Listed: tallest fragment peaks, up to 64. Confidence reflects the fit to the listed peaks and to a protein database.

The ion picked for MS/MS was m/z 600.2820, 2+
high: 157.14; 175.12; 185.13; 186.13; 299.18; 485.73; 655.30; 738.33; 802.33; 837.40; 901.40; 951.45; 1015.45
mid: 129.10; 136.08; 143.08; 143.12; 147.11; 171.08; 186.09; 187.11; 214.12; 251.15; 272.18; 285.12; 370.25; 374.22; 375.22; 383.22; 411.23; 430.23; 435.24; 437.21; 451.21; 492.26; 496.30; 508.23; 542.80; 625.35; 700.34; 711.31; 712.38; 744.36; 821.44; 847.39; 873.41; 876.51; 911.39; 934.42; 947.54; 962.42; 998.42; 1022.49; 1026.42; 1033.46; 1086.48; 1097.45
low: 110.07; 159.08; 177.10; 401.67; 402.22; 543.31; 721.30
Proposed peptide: LANVM(ox)M(diox)GPYR [fairly high]
Precursor error: +1.7 ppm | Neutral mass: 1198.549 Da | Stretches of unproven order: P8-Y9
Assigned peaks: 802.33 (y6); 738.33 (y6-CH4SO); 951.45 (y8-CH4SO); 655.30 (y5); 157.14 (a2); 1015.45 (y8); 837.40 (y7-CH4SO); 185.13 (b2); 186.13 (int NV-CO); 901.40 (y7); 299.18 (b3); 175.12 (y1); 492.26 (y4); 136.08 (immonium Y); 1022.49 (y9-CH4SO); 1086.48 (y9); 451.21 (y7++); 186.09 (int AN); 214.12 (int NV); 435.24 (y3); 998.42 (y8-NH3); 508.23 (y8++); 401.67 (y6++)

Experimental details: Sample from Sus scrofa. Recorded for this sample: material: small intestinal submucosa; treatment: decellularized (commercial). Enzyme used for proteolysis: trypsin. The instrument used was Orbitrap Fusion.